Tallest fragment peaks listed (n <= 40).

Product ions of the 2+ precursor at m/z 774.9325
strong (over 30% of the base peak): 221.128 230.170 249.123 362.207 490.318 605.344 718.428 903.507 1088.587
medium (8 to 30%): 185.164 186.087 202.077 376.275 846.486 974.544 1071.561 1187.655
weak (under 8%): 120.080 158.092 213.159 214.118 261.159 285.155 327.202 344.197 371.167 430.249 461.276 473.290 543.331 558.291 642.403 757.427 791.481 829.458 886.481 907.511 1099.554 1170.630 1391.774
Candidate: TFLVNAGQIDNK[TMT6plex] (0.99)
Elemental formula: C66[13C]4H114N17[15N]O21
Backbone bonds with an ion: 10 of 11
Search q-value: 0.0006
Observed mass: 1547.850 Da
Residues whose order the peaks leave open: T1-F2
Peak identities:
120.080 → immonium F
158.092 → NA-CO internal
185.164 → LV-CO internal
186.087 → NA internal
213.159 → LV internal
214.118 → VN internal
221.128 → a2
230.170 → tag ion
249.123 → b2
261.159 → FL internal
285.155 → VNA internal
327.202 → LVN internal
344.197 → b3-H2O
362.207 → b3
371.167 → NAGQ internal
376.275 → y1
461.276 → b4
473.290 → y2-NH3
490.318 → y2
558.291 → b5-NH3
605.344 → y3
718.428 → y4
829.458 → y5-NH3
846.486 → y5
886.481 → y6-NH3
903.507 → y6
974.544 → y7
1071.561 → y8-NH3
1088.587 → y8
1170.630 → y9-NH3
1187.655 → y9

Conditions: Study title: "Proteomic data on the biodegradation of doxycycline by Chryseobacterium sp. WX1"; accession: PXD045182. Sample source (organism): Chryseobacterium sp. P567. Proteins were subjected to digestion with trypsin. Fragmentation by HCD; spectra measured on Orbitrap Exploris 480.